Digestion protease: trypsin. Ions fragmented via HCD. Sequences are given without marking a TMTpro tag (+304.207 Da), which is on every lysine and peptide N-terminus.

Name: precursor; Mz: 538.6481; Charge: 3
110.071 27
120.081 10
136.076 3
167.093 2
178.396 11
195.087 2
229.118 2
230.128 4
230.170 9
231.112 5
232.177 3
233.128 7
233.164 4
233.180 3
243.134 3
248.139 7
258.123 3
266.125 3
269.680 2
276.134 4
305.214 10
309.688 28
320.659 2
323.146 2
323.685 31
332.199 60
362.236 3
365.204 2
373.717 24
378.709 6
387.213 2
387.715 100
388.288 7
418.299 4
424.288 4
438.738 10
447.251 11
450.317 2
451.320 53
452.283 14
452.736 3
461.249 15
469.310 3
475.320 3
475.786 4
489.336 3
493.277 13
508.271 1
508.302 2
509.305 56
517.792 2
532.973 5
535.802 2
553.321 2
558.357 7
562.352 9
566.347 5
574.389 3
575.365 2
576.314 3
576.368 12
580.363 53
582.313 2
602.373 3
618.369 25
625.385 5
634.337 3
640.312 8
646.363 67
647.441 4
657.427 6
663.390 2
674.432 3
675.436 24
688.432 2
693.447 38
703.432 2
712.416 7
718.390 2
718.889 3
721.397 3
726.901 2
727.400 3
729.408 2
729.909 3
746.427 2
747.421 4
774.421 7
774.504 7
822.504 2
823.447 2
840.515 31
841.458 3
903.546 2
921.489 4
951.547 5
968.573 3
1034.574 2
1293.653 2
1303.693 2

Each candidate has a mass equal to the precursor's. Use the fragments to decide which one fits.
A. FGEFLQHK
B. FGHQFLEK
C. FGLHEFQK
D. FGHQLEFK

The answer is B, FGHQFLEK.

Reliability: 0.99
Fragment assignments:
mz,ion
387.72,b_4(2+)
646.36,b_3
509.31,b_2
451.32,y_1
580.36,y_2
693.45,y_3
840.52,y_4
323.69,b_3(2+)
110.07,Imm-H
618.37,a_3
675.44,y_3-18
461.25,b_5(2+)
452.28,b_1
305.21,tag ion
120.08,Imm-F
562.35,y_2-18
774.42,b_4
248.14,QF-28 internal
378.71,b_4-18(2+)
951.55,y_5-17
532.97,prec-17(3+)
475.79,y_5-18(2+)
424.29,a_1
921.49,b_5
276.13,QF internal
266.13,HQ internal
452.74,b_5-17(2+)
968.57,y_5
243.13,LE internal
167.09,GH-28 internal
1034.57,b_6
323.15,GHQ internal
517.79,b_6(2+)
746.43,a_4
553.32,y_6(2+)
195.09,GH internal
822.50,y_4-18
582.31,b_7(2+)